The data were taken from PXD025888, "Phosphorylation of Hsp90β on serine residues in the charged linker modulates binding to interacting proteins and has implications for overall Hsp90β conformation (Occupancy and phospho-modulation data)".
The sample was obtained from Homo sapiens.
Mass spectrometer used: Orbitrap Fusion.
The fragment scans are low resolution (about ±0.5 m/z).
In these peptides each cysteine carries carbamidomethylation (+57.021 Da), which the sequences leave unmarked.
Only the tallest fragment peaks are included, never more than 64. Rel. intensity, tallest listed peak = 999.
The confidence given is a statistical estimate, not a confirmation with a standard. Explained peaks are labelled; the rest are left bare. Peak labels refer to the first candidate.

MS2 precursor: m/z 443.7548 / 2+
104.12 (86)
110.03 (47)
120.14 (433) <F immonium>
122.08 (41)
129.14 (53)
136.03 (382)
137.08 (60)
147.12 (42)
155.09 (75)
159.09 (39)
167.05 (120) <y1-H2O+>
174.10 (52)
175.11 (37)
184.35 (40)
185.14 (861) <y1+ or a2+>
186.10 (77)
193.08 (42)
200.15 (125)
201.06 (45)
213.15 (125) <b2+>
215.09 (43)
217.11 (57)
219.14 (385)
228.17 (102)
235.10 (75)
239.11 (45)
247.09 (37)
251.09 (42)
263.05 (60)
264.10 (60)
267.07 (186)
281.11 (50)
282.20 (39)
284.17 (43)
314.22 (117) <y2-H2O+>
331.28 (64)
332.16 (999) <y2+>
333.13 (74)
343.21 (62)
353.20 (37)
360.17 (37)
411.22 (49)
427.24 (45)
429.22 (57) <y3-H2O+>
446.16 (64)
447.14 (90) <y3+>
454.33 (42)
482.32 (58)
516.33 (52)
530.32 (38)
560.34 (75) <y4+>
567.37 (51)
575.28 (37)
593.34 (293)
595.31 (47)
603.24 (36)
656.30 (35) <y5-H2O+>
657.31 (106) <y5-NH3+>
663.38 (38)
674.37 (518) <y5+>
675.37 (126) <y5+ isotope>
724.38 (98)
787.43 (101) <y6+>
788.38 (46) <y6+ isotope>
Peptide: VINIDFR(+10.01)
Match probability: 99%
Mods: a heavy SILAC label on R7 | Chemical formula: C34[13C]6H65N7[15N]4O11 | Monoisotopic mass: 885.4948 Da | Precursor mass error: +0.3 ppm | Bond coverage: 5 of 6 | Stretches of unproven order: F6-R7